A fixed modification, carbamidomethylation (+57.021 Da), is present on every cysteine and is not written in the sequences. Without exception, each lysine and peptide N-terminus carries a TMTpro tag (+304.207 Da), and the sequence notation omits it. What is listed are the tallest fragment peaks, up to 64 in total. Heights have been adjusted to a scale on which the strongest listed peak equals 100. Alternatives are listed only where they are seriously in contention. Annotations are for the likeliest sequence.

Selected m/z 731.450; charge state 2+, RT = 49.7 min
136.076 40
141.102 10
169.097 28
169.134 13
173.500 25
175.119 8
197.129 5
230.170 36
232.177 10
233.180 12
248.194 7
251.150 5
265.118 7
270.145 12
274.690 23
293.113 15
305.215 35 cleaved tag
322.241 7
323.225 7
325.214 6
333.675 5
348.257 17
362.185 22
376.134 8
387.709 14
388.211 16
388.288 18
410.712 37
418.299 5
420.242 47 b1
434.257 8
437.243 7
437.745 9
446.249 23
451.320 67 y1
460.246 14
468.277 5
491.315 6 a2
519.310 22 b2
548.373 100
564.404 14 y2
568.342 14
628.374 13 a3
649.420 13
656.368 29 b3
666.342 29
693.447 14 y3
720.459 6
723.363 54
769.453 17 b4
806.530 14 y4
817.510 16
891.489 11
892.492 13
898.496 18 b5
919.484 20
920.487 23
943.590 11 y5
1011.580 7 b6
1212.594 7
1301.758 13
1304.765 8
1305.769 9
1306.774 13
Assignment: DVHLELK (near certain, 99%)
PTMs: only the fixed ones
Molecular formula: C54[13C]14H114N12[15N]4O18
Monoisotopic mass: 1460.8848 Da
Bonds covered: 6 of 6
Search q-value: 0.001
Order taken from the database: none

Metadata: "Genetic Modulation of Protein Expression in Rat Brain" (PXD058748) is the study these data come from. The biological source of the sample is Rattus norvegicus. Sample details: material: whole brain. Proteolysis was carried out with trypsin. Data were collected with HCD fragmentation on Orbitrap Fusion.